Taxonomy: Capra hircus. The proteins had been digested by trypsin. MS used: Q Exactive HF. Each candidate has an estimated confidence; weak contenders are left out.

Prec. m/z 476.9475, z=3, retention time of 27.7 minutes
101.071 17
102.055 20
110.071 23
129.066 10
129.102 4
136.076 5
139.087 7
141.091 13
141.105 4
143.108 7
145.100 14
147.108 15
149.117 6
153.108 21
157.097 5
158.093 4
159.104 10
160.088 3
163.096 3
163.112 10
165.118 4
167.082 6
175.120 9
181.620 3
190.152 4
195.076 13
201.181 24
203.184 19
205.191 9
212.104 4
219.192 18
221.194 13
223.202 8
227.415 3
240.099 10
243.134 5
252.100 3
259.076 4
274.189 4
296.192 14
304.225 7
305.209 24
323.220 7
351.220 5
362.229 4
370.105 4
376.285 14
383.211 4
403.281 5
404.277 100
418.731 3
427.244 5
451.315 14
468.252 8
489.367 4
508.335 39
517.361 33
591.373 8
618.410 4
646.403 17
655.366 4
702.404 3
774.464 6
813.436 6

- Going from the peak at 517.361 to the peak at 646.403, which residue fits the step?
  Gap: 129.042 | Match: glutamate (E) | Residue mass: 129.043

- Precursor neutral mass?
  That works out to 1427.821 Da: (m/z − 1.00728) × 3.

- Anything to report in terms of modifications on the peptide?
  Yes - an iTRAQ 8-plex tag on the N-terminus, oxidation on M5 and an iTRAQ 8-plex tag on K7.

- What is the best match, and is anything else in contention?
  {"(itraq8)-VIEQM(ox)GK(itraq8)": "high, 99%"}

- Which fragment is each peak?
  y1 451.315, y2 508.335, y3 655.366, b1 404.277, b2 517.361, b3 646.403, b4 774.464, y3-CH4SO 591.373, a1 376.285, a2 489.367, a3 618.410, immonium Q 101.071, immonium E 102.055, tag ion 305.209

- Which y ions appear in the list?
  y1, y2 and y3.

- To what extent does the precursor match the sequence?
  That is an error of -4.3 ppm, since the calculated m/z is 476.9495.

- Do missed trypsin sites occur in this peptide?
  The peptide contains none.